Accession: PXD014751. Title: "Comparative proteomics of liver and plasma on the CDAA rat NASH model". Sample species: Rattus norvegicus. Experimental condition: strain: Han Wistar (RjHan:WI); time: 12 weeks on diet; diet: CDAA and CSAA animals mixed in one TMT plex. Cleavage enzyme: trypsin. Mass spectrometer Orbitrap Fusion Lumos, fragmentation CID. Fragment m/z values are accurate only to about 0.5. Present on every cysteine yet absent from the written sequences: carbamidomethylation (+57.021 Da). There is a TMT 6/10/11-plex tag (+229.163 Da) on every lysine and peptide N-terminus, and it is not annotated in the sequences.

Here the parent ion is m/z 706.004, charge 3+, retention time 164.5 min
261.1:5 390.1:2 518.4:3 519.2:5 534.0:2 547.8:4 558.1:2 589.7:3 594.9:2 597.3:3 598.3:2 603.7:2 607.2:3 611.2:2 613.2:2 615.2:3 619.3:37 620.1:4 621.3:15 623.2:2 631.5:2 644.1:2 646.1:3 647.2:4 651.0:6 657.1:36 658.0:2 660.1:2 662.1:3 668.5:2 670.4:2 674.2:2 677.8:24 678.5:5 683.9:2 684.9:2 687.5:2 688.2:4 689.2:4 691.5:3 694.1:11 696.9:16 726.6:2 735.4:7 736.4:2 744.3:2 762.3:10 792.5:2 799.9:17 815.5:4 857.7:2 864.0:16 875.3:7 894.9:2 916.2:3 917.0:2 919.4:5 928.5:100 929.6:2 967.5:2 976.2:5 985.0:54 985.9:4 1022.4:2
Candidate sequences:
1. LHDVNNDGFLDEQELE (prob. 99%)
PTMs: only the fixed ones
Molecular formula: C88[13C]4H139N22[15N]O34
Bond coverage: 9 of 15
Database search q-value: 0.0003
From protein: Nucleobindin-2 (Nucb2, Q9JI85)
Precursor neutral mass: 2114.990 Da
Residues whose order the peaks leave open: L1-D7
Annotation:
  261.1 y2
  519.2 b7^2+
  547.8 b8^2+
  621.3 b9^2+
  647.2 y5
  677.8 b10^2+
  735.4 b11^2+
  762.3 y6
  799.9 b12^2+
  864.0 b13^2+
  875.3 y7
  928.5 b14^2+
  985.0 b15^2+
  1022.4 y8